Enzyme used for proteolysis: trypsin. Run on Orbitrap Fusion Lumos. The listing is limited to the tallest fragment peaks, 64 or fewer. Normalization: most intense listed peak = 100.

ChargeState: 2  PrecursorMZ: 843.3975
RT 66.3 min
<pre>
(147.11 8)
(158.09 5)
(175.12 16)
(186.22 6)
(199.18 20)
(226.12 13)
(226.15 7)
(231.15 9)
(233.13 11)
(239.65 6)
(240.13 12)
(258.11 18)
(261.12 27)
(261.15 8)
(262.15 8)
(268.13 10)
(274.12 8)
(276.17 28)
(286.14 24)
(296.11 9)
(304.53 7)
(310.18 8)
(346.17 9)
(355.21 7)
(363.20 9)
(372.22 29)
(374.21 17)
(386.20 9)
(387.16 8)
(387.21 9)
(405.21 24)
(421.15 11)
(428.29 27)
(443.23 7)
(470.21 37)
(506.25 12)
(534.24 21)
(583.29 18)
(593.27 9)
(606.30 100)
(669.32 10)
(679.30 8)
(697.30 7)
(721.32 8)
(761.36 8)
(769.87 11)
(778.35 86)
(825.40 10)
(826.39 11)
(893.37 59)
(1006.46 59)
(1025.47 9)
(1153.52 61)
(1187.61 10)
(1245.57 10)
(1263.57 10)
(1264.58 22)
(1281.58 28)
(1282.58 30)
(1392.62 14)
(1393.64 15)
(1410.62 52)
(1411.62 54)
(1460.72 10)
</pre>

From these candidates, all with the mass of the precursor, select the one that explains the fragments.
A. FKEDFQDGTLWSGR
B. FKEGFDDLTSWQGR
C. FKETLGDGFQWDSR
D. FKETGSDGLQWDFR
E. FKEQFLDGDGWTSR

Candidate E. b and y ions matched to peaks: 6 for A, 6 for B, 8 for C, 6 for D and 14 for E.

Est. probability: 0.99
Fragment assignments:
606.30 y5
778.35 y7
1153.52 y10
893.37 y8
1006.46 y9
1411.62 y12 isotope
1410.62 y12
1282.58 y11 isotope
276.17 b2
1281.58 y11
405.21 b3
286.14 int(LDG)
258.11 int(EQ)
175.12 y1
1392.62 y12-H2O
769.87 y13++
1263.57 y11-H2O
363.20 y3
386.20 int(KEQ)
346.17 y3-NH3
262.15 y2
721.32 y6
697.30 y12-NH3++
158.09 y1-NH3